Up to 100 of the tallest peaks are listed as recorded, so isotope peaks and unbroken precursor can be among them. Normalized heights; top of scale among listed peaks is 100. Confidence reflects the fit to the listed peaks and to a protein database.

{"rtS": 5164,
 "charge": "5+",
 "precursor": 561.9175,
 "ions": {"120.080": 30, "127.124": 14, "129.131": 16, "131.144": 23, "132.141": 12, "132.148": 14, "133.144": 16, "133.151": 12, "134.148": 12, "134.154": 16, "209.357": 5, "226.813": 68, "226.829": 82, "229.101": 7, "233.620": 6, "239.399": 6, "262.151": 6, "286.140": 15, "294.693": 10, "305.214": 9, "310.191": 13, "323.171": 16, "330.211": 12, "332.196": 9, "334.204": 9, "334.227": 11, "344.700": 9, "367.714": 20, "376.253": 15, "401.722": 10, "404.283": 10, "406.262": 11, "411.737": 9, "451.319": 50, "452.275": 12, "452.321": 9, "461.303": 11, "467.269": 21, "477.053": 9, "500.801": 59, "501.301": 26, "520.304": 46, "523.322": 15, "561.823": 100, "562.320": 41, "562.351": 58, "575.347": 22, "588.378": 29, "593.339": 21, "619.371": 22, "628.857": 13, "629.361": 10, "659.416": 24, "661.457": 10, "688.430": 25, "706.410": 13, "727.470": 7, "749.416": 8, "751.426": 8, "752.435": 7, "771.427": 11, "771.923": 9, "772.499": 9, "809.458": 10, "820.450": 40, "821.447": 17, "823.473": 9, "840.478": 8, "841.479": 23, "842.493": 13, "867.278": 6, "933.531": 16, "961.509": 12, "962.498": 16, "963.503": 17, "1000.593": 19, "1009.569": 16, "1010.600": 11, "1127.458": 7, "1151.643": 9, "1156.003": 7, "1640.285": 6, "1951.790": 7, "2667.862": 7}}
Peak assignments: 451.319: y1 +K[TMTpro]; 588.378: y2 +H; 294.693: y2 2+; 659.416: y3 +A; 330.211: y3 2+; 772.499: y4 +L; 452.275: y5 2+ +M; 1000.593: y6 +P; 500.801: y6 2+; 334.204: y6 3+; 593.339: y8 2+ +GQ; 628.857: y9 2+ +A; 771.427: y12 2+ +GDI; 406.262: b1 +[TMTpro]-T; 520.304: b2 +N; 619.371: b3 +V; 706.410: b4 +S; 820.450: b5 +N; 933.531: b6 +I; 1151.643: b8 +FA; 229.101: int. PM; 286.140: int. IGD; 332.196: int. IFA; 120.080: Imm-F; 305.214: intact tag; 127.124: reporter ion; 129.131: reporter ion; 131.144: reporter ion; 132.141: reporter ion; 132.148: reporter ion; 133.144: reporter ion; 133.151: reporter ion; 134.148: reporter ion; 134.154: reporter ion; 452.321: y1 M+1; 501.301: y6 2+ M+1; 629.361: y9 2+ M+1; 771.923: y12 2+ M+1; 821.447: b5 M+1
Candidate: [TMTpro]-TNVSNIFAIGDIAGQPMLAHK[TMTpro]
Match confidence: 99%
Other candidates: none
Backbone bonds with an ion: 16 of 20
From protein: Dihydrolipoyl dehydrogenase (pdhD, Q6MPR7)
Protein positions: 302-322
Protein's organism: Bdellovibrio bacteriovorus
Measured neutral mass: 2804.551 Da
Order not shown by the fragments: F7-A8, G10-I12, G14-Q15

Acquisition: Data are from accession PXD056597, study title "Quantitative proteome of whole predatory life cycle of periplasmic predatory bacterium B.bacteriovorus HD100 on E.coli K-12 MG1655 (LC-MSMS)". Species sampled: Bdellovibrio bacteriovorus HD100. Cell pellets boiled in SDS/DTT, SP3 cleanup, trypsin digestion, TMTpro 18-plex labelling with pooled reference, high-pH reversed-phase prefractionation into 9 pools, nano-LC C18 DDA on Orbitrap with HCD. The sample: strain: HD100 and K-12 MG1655; material: cell pellet; genotype: wild type; medium: Ca/HEPES buffer. The digestion used trypsin. For these measurements the instrument was Orbitrap Fusion Lumos.